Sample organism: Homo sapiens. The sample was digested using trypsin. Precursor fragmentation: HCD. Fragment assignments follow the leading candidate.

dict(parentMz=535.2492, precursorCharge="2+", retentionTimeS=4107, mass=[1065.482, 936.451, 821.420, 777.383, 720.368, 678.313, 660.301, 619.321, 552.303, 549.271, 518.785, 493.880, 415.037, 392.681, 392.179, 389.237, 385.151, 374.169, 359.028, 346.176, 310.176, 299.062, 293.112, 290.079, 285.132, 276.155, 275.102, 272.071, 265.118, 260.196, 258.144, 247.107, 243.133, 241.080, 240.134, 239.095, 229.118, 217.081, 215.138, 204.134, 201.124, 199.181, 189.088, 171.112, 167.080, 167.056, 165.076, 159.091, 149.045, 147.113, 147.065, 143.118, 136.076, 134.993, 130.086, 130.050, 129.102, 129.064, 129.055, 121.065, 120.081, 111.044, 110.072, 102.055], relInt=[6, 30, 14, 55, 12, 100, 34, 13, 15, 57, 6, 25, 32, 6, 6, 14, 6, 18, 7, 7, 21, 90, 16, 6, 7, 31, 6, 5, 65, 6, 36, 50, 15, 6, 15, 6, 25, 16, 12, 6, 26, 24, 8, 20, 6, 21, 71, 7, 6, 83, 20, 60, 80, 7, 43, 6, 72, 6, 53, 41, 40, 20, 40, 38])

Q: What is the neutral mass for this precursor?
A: 1068.484 Da, i.e. (m/z − 1.00728) × 2.

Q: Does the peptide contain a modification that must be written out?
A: Yes. Modification entry: carbamidomethylation on C5.

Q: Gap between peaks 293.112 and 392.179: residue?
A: Taking the difference yields 99.067, in agreement with valine (V), residue mass 99.068.

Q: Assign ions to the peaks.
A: 147.113 (y(1)) | 276.155 (y(2)) | 389.237 (y(3)) | 549.271 (y(4)) | 678.313 (y(5)) | 777.383 (y(6)) | 293.112 (b(2)) | 392.179 (b(3)) | 129.102 (y(1)-H2O) | 130.086 (y(1)-NH3) | 258.144 (y(2)-H2O) | 660.301 (y(5)-H2O) | 275.102 (b(2)-H2O) | 374.169 (b(3)-H2O) | 102.055 (a(1)) | 265.118 (a(2)) | 201.124 (int(VE-CO)) | 215.138 (int(LE-CO)) | 229.118 (int(VE)) | 243.133 (int(LE)) | 272.071 (int(EC[Carbamidomethyl]-H2O)) | 290.079 (int(EC[Carbamidomethyl])) | 136.076 (imm Y)

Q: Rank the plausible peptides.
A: EYVEC[Carbamidomethyl]LEK [almost certain, 99%]

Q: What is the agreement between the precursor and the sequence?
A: The m/z should be 535.2472 in theory, so the error is +3.8 ppm.

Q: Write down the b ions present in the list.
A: b2 and b3.

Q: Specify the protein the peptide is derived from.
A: Cyclic AMP-responsive element-binding protein 3-like protein 1 (CREB3L1, Q96BA8), residues 313 to 320.